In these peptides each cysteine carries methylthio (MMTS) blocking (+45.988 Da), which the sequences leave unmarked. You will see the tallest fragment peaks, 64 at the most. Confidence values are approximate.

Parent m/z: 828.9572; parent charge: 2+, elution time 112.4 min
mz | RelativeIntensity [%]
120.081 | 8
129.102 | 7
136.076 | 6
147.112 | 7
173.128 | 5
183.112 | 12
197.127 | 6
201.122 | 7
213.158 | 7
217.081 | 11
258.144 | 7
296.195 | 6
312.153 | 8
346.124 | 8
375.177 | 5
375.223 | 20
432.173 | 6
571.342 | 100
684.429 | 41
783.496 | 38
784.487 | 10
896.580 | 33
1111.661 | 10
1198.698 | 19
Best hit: ISEESSQLVLPVVEK
How sure: 99%
Chemical formula: C73H125N17O26; Calculated mass: 1655.8982 Da; Error: +1.0 ppm; Measured neutral mass: 1655.900 Da; Residues the ladder does not order: I1-S2, S6-Q7, P11-V12, V13-E14
Matched peaks:
mz,ion
147.112,y1 +K
375.223,y3 +VE
571.342,y5 +PV
684.429,y6 +L
783.496,y7 +V
896.580,y8 +L
1111.661,y10 +SQ
1198.698,y11 +S
201.122,b2 +IS
129.102,y1-H2O
258.144,y2-H2O
183.112,b2-H2O
312.153,b3-H2O
173.128,a2
197.127,int(PV)
213.158,int(LV)
217.081,int(SE)
296.195,int(PVV)
346.124,int(SEE)
432.173,int(ESSQ)

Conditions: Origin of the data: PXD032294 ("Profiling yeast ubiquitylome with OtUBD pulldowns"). The analysed material came from Saccharomyces cerevisiae. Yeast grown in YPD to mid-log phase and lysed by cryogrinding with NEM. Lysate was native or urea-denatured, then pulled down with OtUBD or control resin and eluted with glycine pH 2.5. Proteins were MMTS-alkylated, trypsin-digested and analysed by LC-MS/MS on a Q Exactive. Conditions of this sample: material: whole cell lysate, affinity pulldown eluate; medium: YPD; time: mid-exponential phase. Protein digestion was performed with trypsin. Source instrument: Q Exactive.